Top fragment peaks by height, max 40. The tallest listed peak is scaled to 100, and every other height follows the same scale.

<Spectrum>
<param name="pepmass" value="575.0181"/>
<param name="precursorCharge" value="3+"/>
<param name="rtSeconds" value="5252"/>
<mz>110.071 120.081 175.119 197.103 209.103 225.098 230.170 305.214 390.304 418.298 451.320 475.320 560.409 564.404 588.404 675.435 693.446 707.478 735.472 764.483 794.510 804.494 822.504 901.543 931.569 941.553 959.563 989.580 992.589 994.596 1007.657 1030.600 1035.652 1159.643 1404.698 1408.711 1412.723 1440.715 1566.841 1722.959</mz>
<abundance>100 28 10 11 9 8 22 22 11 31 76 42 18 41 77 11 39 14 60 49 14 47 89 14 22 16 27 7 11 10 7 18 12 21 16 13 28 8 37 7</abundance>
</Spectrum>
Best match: (tmtpro)-IGLFSHAEIK(tmtpro), 0.99
Modifications: a TMTpro tag on the N-terminus and a TMTpro tag on K10; Theoretical neutral mass: 1722.0325 Da; Precursor error: -0.0 ppm; Share of listed intensity explained: 83%; Cleavages seen: 9 of 9; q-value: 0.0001; From protein: U3 small nucleolar RNA-associated protein 6 homolog (Utp6, Q8VCY6); Protein positions: 22-31; Protein's organism: Mus musculus; Precursor neutral mass: 1722.032 Da
Fragment annotation:
110.071: imm. H
120.081: imm. F
197.103: int SH-CO
209.103: int HA
225.098: int SH
305.214: cleaved tag
390.304: a1
418.298: b1
451.320: y1
475.320: b2
560.409: a3
564.404: y2
588.404: b3
675.435: y3-H2O
693.446: y3
707.478: a4
735.472: b4
764.483: y4
794.510: a5
804.494: b5-H2O
822.504: b5
901.543: y5
931.569: a6
941.553: b6-H2O
959.563: b6
1030.600: b7
1159.643: b8

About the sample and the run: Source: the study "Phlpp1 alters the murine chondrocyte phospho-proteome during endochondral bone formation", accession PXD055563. The specimen is from Mus musculus. Sample conditions: material: chondrocytes; extract: total protein (unenriched); fraction: 07. For digestion, trypsin was used. Spectra were acquired on Orbitrap Fusion Lumos.